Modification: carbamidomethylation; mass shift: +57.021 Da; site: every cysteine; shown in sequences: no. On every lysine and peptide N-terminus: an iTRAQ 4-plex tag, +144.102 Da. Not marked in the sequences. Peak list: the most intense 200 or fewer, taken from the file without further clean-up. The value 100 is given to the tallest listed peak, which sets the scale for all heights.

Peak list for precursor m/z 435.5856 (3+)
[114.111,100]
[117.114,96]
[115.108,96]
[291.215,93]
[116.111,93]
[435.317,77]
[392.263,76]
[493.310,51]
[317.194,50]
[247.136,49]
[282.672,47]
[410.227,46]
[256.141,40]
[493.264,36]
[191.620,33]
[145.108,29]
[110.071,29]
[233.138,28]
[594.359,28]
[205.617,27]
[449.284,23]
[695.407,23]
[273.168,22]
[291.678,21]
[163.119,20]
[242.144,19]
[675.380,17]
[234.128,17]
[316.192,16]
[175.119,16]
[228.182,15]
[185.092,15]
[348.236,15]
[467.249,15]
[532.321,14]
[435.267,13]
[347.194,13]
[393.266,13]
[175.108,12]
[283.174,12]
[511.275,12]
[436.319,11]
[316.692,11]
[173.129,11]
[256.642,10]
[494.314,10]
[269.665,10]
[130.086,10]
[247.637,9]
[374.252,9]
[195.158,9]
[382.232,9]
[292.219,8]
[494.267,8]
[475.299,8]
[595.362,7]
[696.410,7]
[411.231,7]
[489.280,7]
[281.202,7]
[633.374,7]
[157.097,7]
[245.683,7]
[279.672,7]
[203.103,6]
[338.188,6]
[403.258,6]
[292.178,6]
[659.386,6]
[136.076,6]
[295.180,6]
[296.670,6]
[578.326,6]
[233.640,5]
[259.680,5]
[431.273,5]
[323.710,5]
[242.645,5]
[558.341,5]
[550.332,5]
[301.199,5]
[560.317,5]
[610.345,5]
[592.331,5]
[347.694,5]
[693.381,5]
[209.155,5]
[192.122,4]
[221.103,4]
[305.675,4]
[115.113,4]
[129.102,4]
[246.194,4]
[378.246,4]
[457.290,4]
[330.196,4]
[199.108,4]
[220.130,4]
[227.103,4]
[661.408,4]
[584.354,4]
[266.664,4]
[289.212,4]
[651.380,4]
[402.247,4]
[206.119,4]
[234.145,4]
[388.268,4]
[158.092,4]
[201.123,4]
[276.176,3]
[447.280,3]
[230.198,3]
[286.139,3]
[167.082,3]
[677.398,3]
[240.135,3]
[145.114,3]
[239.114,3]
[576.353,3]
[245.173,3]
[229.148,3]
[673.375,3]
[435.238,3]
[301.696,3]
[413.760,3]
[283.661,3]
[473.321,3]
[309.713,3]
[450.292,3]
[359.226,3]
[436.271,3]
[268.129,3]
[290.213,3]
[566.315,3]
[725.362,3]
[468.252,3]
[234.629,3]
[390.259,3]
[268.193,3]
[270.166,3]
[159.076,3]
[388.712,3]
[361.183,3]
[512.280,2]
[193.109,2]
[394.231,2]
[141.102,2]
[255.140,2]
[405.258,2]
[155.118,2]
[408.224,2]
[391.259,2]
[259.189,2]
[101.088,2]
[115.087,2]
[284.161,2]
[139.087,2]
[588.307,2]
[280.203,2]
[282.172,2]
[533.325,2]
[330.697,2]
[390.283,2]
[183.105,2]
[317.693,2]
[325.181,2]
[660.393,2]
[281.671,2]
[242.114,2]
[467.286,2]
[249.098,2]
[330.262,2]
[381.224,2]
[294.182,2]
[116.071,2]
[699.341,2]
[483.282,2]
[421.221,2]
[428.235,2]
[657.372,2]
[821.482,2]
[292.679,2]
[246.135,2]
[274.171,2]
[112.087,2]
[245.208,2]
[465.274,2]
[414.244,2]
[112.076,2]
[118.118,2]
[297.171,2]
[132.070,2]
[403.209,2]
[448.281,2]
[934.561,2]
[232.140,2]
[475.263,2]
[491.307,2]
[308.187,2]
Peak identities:
| m/z | ion |
|---|---|
| 291.215 | y1 |
| 392.263 | y2 |
| 493.310 | y3 |
| 594.359 | y4 |
| 695.407 | y5 |
| 273.168 | b1 |
| 410.227 | b2 |
| 205.617 | b2^2 |
| 511.275 | b3 |
| 256.141 | b3^2 |
| 610.345 | b4 |
| 305.675 | b4^2 |
| 374.252 | y2-18 |
| 475.299 | y3-18 |
| 576.353 | y4-18 |
| 677.398 | y5-18 |
| 493.264 | b3-18 |
| 247.136 | b3-18^2 |
| 592.331 | b4-18 |
| 296.670 | b4-18^2 |
| 693.381 | b5-18 |
| 347.194 | b5-18^2 |
| 245.173 | a1 |
| 382.232 | a2 |
| 483.282 | a3 |
| 173.129 | internal TV-28 |
| 175.108 | internal TT-28 |
| 185.092 | internal TT-18 |
| 201.123 | internal TV |
| 203.103 | internal TT |
| 221.103 | internal HT-18 |
| 239.114 | internal HT |
| 110.071 | imm H |
| 145.108 | intact tag |
| 114.111 | reporter ion |
| 115.108 | reporter ion |
| 115.113 | reporter ion |
| 116.111 | reporter ion |
| 117.114 | reporter ion |
| 118.118 | reporter ion isotope |
| 206.119 | b2^2 isotope |
| 247.637 | b3-18^2 isotope |
| 256.642 | b3^2 isotope |
| 274.171 | b1 isotope |
| 292.219 | y1 isotope |
| 297.171 | b4-18^2 isotope |
| 347.694 | b5-18^2 isotope |
| 393.266 | y2 isotope |
| 411.231 | b2 isotope |
| 494.267 | b3-18 isotope |
| 494.314 | y3 isotope |
| 512.280 | b3 isotope |
| 595.362 | y4 isotope |
| 696.410 | y5 isotope |
Putative peptide: QHTVTTTTK [99%]
Mass error: +0.8 ppm
Intensity explained: 56%
Backbone bonds with an ion: 8 of 8
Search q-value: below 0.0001
Species: Mus musculus
Measured neutral mass: 1303.735 Da
Order not shown by the fragments: none

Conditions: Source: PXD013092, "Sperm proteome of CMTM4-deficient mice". This sample is of Mus musculus origin. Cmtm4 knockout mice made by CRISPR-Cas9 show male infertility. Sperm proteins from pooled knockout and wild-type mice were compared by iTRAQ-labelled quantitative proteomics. Proteolytic enzyme: trypsin. Instrument: Q Exactive.